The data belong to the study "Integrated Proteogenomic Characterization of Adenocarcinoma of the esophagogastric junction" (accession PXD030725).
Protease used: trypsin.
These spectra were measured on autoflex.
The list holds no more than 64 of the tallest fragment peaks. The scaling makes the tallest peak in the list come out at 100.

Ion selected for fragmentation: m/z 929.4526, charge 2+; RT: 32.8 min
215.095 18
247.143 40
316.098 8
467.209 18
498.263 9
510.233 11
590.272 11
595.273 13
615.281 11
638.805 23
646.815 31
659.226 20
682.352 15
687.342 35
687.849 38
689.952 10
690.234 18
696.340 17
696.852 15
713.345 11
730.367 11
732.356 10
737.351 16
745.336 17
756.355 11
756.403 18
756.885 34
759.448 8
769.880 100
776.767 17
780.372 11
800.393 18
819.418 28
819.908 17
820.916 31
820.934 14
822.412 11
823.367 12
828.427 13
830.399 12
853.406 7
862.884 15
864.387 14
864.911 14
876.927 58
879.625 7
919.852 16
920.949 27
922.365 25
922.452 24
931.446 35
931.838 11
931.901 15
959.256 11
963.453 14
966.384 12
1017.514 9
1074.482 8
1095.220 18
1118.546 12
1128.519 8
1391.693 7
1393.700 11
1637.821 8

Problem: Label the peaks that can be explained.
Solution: 467.209 [y(4)], 823.367 [y(15)^2], 1017.514 [b(9)], 1118.546 [b(10)], 646.815 [b(12)^2], 1391.693 [b(13)], 696.340 [b(13)^2], 769.880 [b(14)^2], 1637.821 [b(15)], 819.418 [b(15)^2], 876.927 [b(16)^2], 864.387 [y(16)-NH3^2], 687.342 [b(13)-H2O^2], 687.849 [b(13)-NH3^2], 920.949 [parent-NH3^2]

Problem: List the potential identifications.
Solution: LVSNHSLHETSSVFVDS (99%)

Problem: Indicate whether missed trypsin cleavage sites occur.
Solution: No.

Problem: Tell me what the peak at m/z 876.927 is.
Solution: The signal at m/z 876.927 corresponds to b(16)^2, namely the first 16 residues (LVSNHSLHETSSVFVD), charge 2+.

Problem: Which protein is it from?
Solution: Filamin-A (FLNA, P21333), residues 2521 to 2537.